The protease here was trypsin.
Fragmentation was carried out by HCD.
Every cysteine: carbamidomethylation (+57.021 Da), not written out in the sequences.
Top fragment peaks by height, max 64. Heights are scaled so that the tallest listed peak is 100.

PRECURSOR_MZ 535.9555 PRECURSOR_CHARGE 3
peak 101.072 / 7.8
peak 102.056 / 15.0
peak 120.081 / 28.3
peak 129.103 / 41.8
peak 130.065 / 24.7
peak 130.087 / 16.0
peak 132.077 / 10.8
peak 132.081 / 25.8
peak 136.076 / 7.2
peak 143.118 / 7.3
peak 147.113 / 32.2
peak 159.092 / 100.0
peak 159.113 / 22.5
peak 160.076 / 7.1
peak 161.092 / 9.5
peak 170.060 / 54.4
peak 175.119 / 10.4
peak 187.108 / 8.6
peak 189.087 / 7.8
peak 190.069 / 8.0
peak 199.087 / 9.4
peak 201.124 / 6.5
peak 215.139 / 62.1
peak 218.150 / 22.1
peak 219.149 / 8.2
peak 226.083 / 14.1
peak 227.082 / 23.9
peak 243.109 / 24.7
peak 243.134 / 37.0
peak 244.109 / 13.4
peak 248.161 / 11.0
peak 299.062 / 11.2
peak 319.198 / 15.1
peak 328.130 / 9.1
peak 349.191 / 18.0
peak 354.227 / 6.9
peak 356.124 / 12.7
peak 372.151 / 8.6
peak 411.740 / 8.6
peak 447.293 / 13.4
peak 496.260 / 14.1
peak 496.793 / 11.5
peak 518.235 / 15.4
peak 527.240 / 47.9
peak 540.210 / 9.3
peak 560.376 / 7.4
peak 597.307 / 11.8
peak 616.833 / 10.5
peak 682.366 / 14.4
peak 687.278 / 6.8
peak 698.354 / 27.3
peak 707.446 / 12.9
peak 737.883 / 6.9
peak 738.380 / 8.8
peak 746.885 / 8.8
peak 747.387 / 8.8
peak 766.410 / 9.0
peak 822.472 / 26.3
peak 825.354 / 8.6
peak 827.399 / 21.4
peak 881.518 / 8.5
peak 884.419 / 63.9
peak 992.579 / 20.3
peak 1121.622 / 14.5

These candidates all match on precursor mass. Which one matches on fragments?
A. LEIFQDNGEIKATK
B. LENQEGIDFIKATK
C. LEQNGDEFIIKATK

B fits best.

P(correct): 0.99
Fragment matches: 147.11 = y1 | 248.16 = y2 | 319.20 = y3 | 447.29 = y4 | 560.38 = y5 | 707.45 = y6 | 354.23 = y6(2+) | 822.47 = y7 | 411.74 = y7(2+) | 992.58 = y9 | 496.79 = y9(2+) | 1121.62 = y10 | 682.37 = y12(2+) | 746.89 = y13(2+) | 243.13 = b2 | 129.10 = y1-H2O | 130.09 = y1-NH3 | 616.83 = y11-NH3(2+) | 737.88 = y13-H2O(2+) | 738.38 = y13-NH3(2+) | 215.14 = a2 | 372.15 = ENQ internal | 101.07 = imm. Q | 102.06 = imm. E | 120.08 = imm. F | 747.39 = y13(2+) M+1